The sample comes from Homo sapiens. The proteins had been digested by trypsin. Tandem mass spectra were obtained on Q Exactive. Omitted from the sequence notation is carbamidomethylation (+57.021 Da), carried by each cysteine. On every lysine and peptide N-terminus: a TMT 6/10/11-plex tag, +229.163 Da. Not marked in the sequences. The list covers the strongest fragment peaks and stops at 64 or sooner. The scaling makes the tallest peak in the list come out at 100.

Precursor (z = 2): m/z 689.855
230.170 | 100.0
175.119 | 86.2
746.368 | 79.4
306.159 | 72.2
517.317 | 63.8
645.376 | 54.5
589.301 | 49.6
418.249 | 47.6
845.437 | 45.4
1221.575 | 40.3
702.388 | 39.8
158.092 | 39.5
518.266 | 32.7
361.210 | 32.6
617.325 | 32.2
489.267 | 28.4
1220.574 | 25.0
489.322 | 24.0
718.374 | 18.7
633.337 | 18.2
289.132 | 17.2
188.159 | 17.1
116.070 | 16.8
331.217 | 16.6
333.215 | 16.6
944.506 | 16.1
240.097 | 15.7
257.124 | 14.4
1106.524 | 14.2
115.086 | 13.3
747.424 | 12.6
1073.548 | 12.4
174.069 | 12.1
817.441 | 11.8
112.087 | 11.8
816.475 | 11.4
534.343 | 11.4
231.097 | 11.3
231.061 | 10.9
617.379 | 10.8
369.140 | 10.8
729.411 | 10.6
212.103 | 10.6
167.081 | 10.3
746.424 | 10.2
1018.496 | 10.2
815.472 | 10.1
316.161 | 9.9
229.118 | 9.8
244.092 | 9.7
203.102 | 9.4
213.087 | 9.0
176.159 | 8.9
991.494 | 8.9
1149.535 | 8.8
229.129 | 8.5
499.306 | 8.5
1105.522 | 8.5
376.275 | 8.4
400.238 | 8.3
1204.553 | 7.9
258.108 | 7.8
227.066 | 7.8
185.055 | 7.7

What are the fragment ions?
  112.087 imm(R-NH3)
  158.092 y1-NH3
  175.119 y1
  230.170 cleaved tag
  289.132 y2-NH3
  306.159 y2
  333.215 a1
  361.210 b1
  489.267 b2
  617.325 b3
  633.337 y5
  718.374 a4
  746.368 b4
  817.441 a5
  845.437 b5
  944.506 b6
  1018.496 y8
  1073.548 b7

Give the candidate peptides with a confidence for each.
1. MQQEVVEMR (99%)

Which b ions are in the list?
b1, b2, b3, b4, b5, b6 and b7.

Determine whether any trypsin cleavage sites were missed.
Zero.